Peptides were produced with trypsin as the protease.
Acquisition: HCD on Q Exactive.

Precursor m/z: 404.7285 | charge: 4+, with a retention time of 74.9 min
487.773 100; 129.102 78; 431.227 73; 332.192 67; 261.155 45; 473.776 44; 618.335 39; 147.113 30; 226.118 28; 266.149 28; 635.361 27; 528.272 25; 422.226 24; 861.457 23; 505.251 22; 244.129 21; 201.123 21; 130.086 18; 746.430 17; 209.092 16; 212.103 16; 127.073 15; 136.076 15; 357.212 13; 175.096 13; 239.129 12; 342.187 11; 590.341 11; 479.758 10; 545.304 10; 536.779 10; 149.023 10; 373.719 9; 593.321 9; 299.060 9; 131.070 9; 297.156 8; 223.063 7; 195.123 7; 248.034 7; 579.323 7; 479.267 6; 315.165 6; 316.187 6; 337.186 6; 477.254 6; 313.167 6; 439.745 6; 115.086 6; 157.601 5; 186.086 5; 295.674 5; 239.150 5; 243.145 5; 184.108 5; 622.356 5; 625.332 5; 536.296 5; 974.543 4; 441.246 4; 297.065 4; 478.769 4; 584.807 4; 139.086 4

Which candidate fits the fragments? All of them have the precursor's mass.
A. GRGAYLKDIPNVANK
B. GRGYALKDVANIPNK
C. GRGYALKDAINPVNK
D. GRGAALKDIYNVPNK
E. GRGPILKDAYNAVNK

(A)
Matched b and y ions by option: 15 for A, 8 for B, 8 for C, 3 for D and 5 for E.

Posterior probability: 99%
Fragment assignments: b3-H2O^2 127.073; y1-H2O 129.102; y1-NH3 130.086; imm Y 136.076; y1 147.113; int PN-CO 184.108; int AN 186.086; int PN 212.103; y2-H2O 243.145; y2-NH3 244.129; y2 261.155; y6-NH3^2 313.167; y3-NH3 315.165; y3 332.192; b4 342.187; int LKD 357.212; b7^2 373.719; b8-H2O^2 422.226; b8^2 431.227; a5 477.254; b9-H2O^2 478.769; b9^2 487.773; b5 505.251; y5-NH3 528.272; b10^2 536.296; y5 545.304; b11-NH3^2 584.807; a6 590.341; b11^2 593.321; b6 618.335; y6-NH3 625.332; b7 746.430; b8 861.457; b9 974.543